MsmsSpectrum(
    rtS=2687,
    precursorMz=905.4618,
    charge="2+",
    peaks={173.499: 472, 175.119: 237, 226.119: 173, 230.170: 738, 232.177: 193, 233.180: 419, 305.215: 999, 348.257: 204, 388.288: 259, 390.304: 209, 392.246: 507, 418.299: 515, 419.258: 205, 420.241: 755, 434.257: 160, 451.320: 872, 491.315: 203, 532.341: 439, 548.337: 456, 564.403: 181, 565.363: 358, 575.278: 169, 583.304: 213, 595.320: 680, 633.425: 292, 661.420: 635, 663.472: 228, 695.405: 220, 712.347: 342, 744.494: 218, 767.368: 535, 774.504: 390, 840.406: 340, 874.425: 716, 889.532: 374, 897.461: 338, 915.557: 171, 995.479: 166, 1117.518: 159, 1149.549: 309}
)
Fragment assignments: 451.320 y1 +K(+304.21) | 565.363 y2 +N | 420.241 b1 +(+304.21)-D | 583.304 b2 +Y | 712.347 b3 +E | 840.406 b4 +Q | 548.337 y2-NH3 | 392.246 a1 | 305.215 tag ion
Best candidate: (+304.21)-DYEQFEENK(+304.21)
Match confidence: 99%
Lower-ranked matches: none
Modifications: a TMTpro tag on the N-terminus and a TMTpro tag on K9; Monoisotopic mass: 1808.9078 Da; Intensity explained: 32%; Bond coverage: 6 of 8; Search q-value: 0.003; Source protein: MSL complex subunit 2 (Msl2, A0A8I6AT15); Protein positions: 90-98; Protein's organism: Rattus norvegicus; Order taken from the database: F5-E7

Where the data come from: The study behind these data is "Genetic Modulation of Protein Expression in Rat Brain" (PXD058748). The biological material was derived from Rattus norvegicus. The proteins were cleaved with trypsin. Acquired on Orbitrap Fusion with HCD.